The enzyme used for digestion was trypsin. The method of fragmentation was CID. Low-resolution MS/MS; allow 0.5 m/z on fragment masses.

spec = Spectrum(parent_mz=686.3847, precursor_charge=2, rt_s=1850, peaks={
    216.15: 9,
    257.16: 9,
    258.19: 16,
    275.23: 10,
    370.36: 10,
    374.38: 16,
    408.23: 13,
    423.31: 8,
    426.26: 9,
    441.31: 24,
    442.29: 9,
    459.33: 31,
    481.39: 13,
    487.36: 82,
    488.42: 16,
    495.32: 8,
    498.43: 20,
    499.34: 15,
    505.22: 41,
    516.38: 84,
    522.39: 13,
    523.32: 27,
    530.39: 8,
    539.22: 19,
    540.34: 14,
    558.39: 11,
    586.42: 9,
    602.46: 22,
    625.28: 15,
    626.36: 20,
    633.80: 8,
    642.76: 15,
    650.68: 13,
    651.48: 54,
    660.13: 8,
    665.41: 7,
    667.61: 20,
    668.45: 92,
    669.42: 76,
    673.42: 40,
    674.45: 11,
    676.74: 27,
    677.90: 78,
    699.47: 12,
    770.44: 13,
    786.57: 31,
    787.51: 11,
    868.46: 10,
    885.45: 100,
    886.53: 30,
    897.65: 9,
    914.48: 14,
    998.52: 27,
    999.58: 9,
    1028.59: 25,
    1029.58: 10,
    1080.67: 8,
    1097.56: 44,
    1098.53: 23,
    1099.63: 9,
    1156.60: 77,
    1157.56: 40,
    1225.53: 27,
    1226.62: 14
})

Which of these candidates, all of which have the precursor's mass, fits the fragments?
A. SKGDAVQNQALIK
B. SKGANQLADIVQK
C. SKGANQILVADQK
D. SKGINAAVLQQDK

Answer: B, SKGANQLADIVQK. The b and y ion matches total 9 for A, 20 for B, 13 for C and 5 for D.

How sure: high, 99%
Peak identities: b9 885.45, y4 487.36, y11 1156.60, b11 1097.56, y11 13C 1157.56, y6 673.42, y7 786.57, b9 13C 886.53, b12 1225.53, b10 998.52, y9 1028.59, b5-NH3 441.31, b11 13C 1098.53, y5 602.46, y2-NH3 258.19, y4 13C 488.42, y3 374.38, b12 13C 1226.62, y8 914.48, b8 770.44, b7 699.47, y6 13C 674.45, y7 13C 787.51, y9 13C 1029.58, y2 275.23, b9-NH3 868.46, y10 1099.63, b5-NH3 13C 442.29, y2-H2O 257.16, b2 216.15, b10 13C 999.58, b6 586.42, b11-NH3 1080.67, y12-H2O 2+ 633.80